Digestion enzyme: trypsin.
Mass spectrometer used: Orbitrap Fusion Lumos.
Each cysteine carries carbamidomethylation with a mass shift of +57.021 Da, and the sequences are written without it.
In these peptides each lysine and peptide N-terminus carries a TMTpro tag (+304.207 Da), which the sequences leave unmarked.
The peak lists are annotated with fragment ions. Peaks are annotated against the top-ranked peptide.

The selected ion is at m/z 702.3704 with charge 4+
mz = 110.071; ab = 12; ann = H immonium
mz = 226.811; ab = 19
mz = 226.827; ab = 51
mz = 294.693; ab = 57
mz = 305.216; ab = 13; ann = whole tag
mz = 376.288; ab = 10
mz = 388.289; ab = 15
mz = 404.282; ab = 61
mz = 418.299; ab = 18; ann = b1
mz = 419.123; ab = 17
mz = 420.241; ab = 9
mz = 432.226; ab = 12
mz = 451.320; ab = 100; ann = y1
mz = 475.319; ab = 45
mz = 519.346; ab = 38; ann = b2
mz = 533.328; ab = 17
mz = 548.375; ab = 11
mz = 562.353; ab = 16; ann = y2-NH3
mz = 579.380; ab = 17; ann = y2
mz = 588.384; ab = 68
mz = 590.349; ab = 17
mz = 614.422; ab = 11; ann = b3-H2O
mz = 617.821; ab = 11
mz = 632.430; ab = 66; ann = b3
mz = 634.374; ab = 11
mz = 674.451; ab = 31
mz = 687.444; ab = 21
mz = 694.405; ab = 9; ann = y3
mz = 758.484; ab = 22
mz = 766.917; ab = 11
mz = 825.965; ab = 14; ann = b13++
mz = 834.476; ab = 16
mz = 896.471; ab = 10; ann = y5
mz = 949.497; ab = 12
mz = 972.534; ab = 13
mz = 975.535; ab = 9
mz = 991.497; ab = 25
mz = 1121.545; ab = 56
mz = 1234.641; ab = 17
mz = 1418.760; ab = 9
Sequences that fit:
1. LTLPPGATVDHMLMESDDQK | 0.90
Mods: only the fixed ones
Molecular formula: C109[13C]14H202N26[15N]4O39S2
Theoretical neutral mass: 2805.4538 Da
Error: -0.5 ppm
Share of listed intensity explained: 32%
Precursor neutral mass: 2805.452 Da
Order taken from the database: P4-L13, M14-E15, S16-D17
Apparently also in the isolation window: DIGIMDGDLLAVHK (3+, m/z 702.40): 533.328 -> b2 | 590.349 -> b3 | 687.444 -> y3 | 758.484 -> y4 | 834.476 -> b5 | 949.497 -> b6 | 1121.545 -> b8 | 1418.760 -> b11